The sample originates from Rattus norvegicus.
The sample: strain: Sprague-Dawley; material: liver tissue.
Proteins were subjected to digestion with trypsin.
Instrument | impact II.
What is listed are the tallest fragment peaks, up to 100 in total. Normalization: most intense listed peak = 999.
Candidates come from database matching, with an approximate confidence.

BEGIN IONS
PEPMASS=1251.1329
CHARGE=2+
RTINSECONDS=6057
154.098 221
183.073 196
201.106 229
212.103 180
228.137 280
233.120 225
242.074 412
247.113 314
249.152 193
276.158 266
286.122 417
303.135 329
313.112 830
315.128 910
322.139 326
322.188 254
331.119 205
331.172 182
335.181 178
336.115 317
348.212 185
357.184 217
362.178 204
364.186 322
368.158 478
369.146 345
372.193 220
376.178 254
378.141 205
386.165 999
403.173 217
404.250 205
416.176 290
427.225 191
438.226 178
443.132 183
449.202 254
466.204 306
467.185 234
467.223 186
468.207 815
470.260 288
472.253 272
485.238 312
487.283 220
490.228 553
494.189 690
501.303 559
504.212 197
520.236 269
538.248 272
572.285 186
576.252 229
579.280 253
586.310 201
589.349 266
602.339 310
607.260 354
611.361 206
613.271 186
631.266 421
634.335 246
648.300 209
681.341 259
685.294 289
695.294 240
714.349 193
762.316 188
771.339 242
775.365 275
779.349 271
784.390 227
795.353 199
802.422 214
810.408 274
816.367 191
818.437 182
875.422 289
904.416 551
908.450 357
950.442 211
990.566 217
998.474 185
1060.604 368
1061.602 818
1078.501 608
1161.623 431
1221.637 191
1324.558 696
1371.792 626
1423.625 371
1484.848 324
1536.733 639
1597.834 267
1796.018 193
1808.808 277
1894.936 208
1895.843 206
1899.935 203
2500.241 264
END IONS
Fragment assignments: 404.250 [y4] | 501.303 [y5] | 602.339 [y6] | 990.566 [y9] | 1061.602 [y10] | 228.137 [b2] | 490.228 [b4] | 1899.935 [b16] | 634.335 [y12-H2O(2+)] | 714.349 [b6-H2O]
Proposed sequence: (+43.01)-AIFDLEGWQISHAFQITPSVAK (prob. 40%)